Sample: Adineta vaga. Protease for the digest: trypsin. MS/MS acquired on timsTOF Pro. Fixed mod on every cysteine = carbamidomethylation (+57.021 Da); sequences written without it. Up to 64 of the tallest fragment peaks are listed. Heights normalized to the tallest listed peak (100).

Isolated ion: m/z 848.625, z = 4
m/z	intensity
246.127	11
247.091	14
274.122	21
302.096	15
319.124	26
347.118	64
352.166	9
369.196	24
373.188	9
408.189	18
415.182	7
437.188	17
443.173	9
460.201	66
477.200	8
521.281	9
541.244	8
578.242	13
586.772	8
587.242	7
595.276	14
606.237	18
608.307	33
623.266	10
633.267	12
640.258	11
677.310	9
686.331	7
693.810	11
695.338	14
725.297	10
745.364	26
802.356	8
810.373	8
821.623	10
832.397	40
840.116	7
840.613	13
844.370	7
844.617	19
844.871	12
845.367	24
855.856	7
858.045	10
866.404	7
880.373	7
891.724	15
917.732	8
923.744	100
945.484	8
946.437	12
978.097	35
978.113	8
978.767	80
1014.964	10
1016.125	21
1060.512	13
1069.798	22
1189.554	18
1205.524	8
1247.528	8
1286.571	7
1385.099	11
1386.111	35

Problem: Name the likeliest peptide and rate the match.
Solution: WCIYPTYDYTHCLNDSIEN(deam)ISHSLCTK, 99%

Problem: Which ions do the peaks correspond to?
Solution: 923.744 y23(3+), 460.201 b3, 347.118 b2, 832.397 y7, 978.097 y24(3+), 608.307 y5, 319.124 a2, 745.364 y6, 274.122 int(CI), 844.617 precursor-NH3(4+)+i, 1189.554 y10, 408.189 y3, 437.188 int(CIY), 595.276 y10(2+), 695.338 y12(2+), 1060.512 y9, 844.871 precursor-NH3(4+)+2i, 946.437 y16(2+), 1385.099 y23(2+), 246.127 int(CI-CO), 640.258 int(PTYDY), 1014.964 y17(2+), 623.266 b4, 373.188 y6(2+), 521.281 y4, 586.772 y10-NH3(2+), 477.200 int(PTYD), 945.484 y8, 844.370 precursor-NH3(4+), 866.404 y15(2+), 686.331 y12-H2O(2+)